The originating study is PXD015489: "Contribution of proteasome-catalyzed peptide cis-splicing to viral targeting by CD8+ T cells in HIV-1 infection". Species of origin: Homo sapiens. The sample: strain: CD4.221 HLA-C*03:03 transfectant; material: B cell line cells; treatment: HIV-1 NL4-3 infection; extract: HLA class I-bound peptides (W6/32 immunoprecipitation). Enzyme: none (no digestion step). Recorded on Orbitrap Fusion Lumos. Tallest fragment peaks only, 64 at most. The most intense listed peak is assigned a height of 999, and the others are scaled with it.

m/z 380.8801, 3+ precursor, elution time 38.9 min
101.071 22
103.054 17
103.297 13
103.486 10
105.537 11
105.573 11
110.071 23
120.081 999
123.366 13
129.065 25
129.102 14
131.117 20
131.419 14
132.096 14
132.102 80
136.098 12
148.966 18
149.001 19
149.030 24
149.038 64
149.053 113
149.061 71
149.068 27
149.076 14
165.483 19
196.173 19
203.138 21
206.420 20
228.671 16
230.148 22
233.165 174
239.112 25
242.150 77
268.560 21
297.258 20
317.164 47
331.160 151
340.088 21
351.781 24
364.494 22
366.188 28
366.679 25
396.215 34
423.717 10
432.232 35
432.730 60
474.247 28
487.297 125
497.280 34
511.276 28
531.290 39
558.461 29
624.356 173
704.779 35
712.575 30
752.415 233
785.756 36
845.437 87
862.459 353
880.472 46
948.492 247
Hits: {"FIQQHRQAL": "99%"}
Mods: none | Elemental formula: C51H81N17O13 | Calculated monoisotopic mass: 1139.6200 Da | Precursor error: -1.3 ppm | Matched intensity: 49% | Bonds covered: 7 of 8 | Taxon: Homo sapiens | Order taken from the database: R6-Q7
Peak labels: 101.071 immonium Q, 110.071 immonium H, 120.081 immonium F, 132.102 y_1, 203.138 y_2, 233.165 a_2, 242.150 int IQ, 487.297 y_4, 497.280 y_8^2, 624.356 y_5, 752.415 y_6, 880.472 y_7